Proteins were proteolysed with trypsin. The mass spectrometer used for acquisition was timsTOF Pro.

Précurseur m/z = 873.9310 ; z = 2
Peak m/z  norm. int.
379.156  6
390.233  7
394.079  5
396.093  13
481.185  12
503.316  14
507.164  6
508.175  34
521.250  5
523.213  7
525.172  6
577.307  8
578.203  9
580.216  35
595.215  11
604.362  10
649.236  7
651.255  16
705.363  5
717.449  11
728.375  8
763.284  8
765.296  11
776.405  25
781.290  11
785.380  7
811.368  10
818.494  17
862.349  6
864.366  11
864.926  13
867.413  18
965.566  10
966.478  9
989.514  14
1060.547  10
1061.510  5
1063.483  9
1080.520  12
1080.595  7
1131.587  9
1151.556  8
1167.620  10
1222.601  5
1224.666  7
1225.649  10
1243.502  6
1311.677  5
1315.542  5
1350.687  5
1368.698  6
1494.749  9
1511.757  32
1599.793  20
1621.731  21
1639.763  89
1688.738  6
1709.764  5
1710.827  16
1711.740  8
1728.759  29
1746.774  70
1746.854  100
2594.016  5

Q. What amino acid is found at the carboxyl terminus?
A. Lysine, K.

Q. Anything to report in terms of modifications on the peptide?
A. None to report.

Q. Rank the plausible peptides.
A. FSGSGSGSDFTLTISGVK, 0.99

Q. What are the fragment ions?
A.
379.156 b4
390.233 y4
503.316 y5
523.213 b6
604.362 y6
717.449 y7
728.375 y15^2
818.494 y8
864.926 precursor-H2O^2
965.566 y9
1080.595 y10
1167.620 y11
1224.666 y12
1311.677 y13
1350.687 y14-H2O
1368.698 y14
1494.749 y16-H2O
1599.793 y17
1746.854 precursor

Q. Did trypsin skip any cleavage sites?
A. Count: 0.